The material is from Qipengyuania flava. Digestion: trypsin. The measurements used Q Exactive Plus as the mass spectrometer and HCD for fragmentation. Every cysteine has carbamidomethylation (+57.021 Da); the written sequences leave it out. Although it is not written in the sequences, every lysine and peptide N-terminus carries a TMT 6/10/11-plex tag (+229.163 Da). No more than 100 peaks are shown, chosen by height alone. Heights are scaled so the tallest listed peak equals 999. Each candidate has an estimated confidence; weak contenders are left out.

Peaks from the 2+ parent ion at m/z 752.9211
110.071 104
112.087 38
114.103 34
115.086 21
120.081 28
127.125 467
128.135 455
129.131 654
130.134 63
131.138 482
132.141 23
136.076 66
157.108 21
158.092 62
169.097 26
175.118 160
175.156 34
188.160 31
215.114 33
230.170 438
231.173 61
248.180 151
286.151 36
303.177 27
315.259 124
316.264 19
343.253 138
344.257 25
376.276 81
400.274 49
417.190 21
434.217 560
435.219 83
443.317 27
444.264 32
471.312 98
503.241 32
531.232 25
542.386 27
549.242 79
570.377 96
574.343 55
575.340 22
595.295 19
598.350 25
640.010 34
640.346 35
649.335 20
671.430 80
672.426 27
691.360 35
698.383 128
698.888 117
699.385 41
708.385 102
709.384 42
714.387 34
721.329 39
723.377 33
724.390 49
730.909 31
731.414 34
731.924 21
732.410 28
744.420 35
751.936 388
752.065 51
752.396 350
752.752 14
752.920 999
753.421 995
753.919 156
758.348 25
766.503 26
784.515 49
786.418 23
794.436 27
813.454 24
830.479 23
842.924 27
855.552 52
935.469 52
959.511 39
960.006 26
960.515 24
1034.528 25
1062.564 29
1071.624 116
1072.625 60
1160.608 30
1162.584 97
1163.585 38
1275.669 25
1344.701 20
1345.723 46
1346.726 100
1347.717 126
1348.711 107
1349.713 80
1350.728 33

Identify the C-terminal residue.
Arginine [R].

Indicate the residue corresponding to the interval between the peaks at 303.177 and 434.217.
Delta = 131.040; match: methionine (M) (residue mass 131.040).

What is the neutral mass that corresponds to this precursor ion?
With 1.00728 as the proton mass, (m/z − 1.00728) × 2 = 1503.828 Da.

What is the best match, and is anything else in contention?
1. IGAVTIATN[Deamidated]MAGR (confidence 99%)

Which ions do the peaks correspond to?
- y1 +R, 175.118
- y3 +AG, 303.177
- y4 +M, 434.217
- y5 +N[Deamidated], 549.242
- y7 +AT, 721.329
- y9 +TI, 935.469
- y10 +V, 1034.528
- y12 +GA, 1162.584
- b1 +I, 343.253
- b2 +G, 400.274
- b3 +A, 471.312
- b4 +V, 570.377
- b5 +T, 671.430
- b6 +I, 784.515
- b7 +A, 855.552
- b9 +TN[Deamidated], 1071.624
- y1-H2O, 157.108
- y1-NH3, 158.092
- y2-NH3, 215.114
- y3-NH3, 286.151
- y4-NH3, 417.190
- b6-H2O, 766.503
- a1, 315.259
- a3, 443.317
- a4, 542.386
- prec++, 752.920
- immonium R-NH3, 112.087
- tag ion, 230.170
- reporter ion, 127.125
- reporter ion, 128.135
- reporter ion, 129.131
- reporter ion, 130.134
- reporter ion, 131.138
- reporter ion iso1, 132.141
- tag ion iso1, 231.173
- a1 iso1, 316.264
- b1 iso1, 344.257
- y4 iso1, 435.219
- prec++ iso1, 753.421
- prec++ iso2, 753.919
- b9 iso1, 1072.625
- y12 iso1, 1163.585